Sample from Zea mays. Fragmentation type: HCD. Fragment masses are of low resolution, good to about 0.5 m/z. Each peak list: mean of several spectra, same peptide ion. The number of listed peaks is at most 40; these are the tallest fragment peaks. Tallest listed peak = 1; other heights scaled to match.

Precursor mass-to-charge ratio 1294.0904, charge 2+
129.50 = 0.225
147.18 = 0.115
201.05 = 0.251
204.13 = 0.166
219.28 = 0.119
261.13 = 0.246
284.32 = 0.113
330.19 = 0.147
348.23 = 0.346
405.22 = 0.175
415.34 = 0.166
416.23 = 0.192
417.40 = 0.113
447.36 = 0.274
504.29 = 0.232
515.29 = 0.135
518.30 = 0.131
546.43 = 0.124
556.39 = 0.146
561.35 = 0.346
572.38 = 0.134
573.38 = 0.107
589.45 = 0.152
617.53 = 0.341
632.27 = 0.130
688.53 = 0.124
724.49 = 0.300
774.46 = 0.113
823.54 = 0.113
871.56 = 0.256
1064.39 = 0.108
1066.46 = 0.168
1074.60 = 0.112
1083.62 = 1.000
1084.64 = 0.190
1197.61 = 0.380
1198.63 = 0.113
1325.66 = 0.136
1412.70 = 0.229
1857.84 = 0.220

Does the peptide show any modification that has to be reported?
No modification to report.

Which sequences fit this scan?
1) AEFVGILSDDQSQNPDFYNWNK: 0.99

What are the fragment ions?
1083.62 is y8; 1197.61 is y9; 561.35 is y4; 348.23 is b3; 617.53 is b6; 724.49 is y5; 447.36 is y3 or b4; 871.56 is y6; 201.05 is b2; 261.13 is y2; 504.29 is b5; 1412.70 is y11; 1857.84 is y15; 1084.64 is y8 isotope; 1066.46 is y8-NH3; 589.45 is a6; 330.19 is b3-H2O; 1325.66 is y10; 147.18 is y1; 1198.63 is y9 isotope

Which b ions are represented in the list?
b2, b3, b5 and b6.

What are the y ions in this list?
y1, y2, y4, y5, y6, y8, y9, y10, y11 and y15.

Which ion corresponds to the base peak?
The ion y8 accounts for m/z 1083.62: the last 8 residues (PDFYNWNK), charge 1+.

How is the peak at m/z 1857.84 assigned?
mz=1857.84; ion=y15; description=the last 15 residues (SDDQSQNPDFYNWNK), charge 1+